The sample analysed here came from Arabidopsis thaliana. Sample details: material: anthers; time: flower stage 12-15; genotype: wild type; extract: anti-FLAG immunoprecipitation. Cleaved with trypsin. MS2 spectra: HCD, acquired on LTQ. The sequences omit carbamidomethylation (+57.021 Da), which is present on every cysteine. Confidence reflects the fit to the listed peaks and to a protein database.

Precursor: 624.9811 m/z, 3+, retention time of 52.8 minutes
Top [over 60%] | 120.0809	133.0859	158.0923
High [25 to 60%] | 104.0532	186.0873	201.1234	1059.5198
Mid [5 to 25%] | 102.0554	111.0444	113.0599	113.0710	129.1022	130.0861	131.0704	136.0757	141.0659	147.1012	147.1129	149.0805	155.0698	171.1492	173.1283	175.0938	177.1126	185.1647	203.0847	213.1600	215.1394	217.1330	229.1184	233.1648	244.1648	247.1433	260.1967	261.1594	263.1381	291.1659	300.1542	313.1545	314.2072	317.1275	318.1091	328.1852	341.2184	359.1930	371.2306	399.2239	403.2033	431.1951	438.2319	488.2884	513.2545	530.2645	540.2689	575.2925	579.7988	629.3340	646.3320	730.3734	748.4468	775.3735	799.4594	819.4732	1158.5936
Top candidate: NAMADLVVGNLEAHFSGK [0.99]
Modified residues: none | Molecular formula: C81H129N23O26S | Mass error: +0.8 ppm | Source protein: Glyoxylate/hydroxypyruvate reductase A HPR2 (HPR2, Q9CA90) | Protein positions: 289-306 | Taxon: Arabidopsis thaliana | Order taken from the database: N1-A2, A4-L6, G9-L11, S16-G17
Peak labels: 147.1129: y(1)+ | 291.1659: y(3)+ | 438.2319: y(4)+ | 575.2925: y(5)+ | 646.3320: y(6)+ | 775.3735: y(7)+ | 1059.5198: y(10)+ | 530.2645: y(10)++ | 1158.5936: y(11)+ | 579.7988: y(11)++ | 629.3340: y(12)++ | 186.0873: b(2)+ | 317.1275: b(3)+ | 129.1022: y(1)-H2O+ | 130.0861: y(1)-NH3+ | 158.0923: a(2)+ | 300.1542: ADL internal | 318.1091: MAD internal | 328.1852: DLV internal | 399.2239: ADLV internal | 431.1951: MADL internal | 102.0554: Imm-E | 104.0532: Imm-M | 120.0809: Imm-F